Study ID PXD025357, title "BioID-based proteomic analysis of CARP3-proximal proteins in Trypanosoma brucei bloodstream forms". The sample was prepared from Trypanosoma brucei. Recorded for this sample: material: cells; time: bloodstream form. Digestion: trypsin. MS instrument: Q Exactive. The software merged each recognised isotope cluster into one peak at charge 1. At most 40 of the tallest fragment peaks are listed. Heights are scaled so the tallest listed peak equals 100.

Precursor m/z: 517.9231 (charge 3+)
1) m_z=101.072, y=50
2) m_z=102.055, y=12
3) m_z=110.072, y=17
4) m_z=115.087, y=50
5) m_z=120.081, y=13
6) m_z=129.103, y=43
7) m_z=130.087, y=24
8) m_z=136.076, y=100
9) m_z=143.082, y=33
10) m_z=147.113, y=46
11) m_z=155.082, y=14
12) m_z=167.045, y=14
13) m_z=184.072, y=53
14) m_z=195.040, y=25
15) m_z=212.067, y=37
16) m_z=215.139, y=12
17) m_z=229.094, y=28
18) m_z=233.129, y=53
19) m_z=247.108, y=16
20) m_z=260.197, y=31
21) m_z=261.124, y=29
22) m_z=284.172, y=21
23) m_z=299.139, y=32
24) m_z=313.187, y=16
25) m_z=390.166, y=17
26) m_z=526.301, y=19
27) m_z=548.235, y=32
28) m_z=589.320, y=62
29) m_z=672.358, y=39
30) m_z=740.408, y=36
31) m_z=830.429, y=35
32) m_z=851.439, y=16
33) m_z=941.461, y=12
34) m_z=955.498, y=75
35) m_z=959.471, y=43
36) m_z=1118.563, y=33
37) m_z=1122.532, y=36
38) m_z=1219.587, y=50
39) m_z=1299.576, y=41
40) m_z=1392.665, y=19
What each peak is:
| m/z | ion |
|---|---|
| 101.072 | imm. Q |
| 110.072 | imm. H |
| 115.087 | a2 |
| 129.103 | y1-H2O |
| 130.087 | y1-NH3 |
| 136.076 | imm. Y |
| 143.082 | b2 |
| 147.113 | y1 |
| 284.172 | y2 |
| 740.408 | y6 |
| 851.439 | y7-NH3 |
| 955.498 | y8 |
| 1118.563 | y9 |
| 1392.665 | y11-NH3 |
Peptide call: AAQYYSQSQQLHK, probability 99%
Elemental formula: C68H102N20O22
Precursor mass error: -0.2 ppm
Share of listed intensity explained: 42%
Cleavages seen: 6 of 12
From protein: Uncharacterized protein (Tb05.26K5.80, Q57ZX9)
Location: 812-824
Neutral mass: 1550.747 Da
Order taken from the database: Q3-Y4, S6-Q7, S8-L11